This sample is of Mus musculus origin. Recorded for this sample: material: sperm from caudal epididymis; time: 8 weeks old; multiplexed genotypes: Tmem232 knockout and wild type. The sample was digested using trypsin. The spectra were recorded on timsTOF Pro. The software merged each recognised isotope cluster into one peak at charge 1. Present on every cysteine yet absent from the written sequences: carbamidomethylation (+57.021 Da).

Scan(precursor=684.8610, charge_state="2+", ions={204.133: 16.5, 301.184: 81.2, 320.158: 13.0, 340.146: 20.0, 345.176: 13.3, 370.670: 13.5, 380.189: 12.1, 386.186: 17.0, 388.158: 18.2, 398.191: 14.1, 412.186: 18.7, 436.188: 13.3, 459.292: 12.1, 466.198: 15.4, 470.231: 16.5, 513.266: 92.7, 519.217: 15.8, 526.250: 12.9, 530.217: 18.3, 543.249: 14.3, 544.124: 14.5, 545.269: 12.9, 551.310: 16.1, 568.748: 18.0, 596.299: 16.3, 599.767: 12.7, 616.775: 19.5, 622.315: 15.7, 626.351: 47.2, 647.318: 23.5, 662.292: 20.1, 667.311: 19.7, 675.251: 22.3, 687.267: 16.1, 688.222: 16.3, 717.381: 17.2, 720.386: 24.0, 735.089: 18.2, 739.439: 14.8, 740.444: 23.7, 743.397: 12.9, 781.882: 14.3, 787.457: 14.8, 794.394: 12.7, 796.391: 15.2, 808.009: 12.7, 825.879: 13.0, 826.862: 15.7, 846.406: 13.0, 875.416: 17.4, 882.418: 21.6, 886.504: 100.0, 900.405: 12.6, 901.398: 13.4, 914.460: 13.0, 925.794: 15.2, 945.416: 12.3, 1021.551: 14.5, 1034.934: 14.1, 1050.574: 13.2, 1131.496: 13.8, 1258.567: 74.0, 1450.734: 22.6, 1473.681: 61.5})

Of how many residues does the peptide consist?
Peptide length = 12 residues.

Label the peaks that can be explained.
204.133 = y2, 301.184 = y3, 320.158 = b3, 412.186 = internal TYF, 513.266 = y5, 626.351 = y6, 739.439 = y7, 886.504 = y8

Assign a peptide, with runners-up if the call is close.
FATYFIIPDPGK - 0.99